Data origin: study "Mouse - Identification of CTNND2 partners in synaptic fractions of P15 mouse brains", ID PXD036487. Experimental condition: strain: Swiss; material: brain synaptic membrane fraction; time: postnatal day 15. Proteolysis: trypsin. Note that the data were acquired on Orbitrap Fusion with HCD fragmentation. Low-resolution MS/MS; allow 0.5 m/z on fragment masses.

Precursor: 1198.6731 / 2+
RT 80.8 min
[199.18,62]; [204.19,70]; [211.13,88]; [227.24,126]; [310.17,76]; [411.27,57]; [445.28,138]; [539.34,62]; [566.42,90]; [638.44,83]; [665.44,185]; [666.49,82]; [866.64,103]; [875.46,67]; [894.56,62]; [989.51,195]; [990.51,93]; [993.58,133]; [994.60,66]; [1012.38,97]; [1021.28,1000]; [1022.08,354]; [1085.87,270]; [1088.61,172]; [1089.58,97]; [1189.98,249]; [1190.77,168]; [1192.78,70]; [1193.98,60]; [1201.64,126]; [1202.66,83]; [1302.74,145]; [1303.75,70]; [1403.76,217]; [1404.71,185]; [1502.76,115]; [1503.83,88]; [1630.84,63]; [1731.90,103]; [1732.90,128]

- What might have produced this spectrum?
  1) LLEPLVTQVTTLVNTSNKGPSGK - 99%

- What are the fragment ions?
  199.18: a2
204.19: y2
227.24: b2
445.28: y5
566.42: b5
665.44: b6
666.49: b6+i
866.64: y17^2 or a8
875.46: y9
894.56: b8
989.51: y10
990.51: y10+i
993.58: b9
994.60: b9+i
1021.28: y20^2
1085.87: y21^2
1088.61: y11
1089.58: y11+i
1189.98: p-H2O^2
1201.64: y12
1202.66: y12+i
1302.74: y13
1303.75: y13+i
1403.76: y14
1404.71: y14+i
1502.76: y15
1503.83: y15+i
1630.84: y16
1731.90: y17
1732.90: y17+i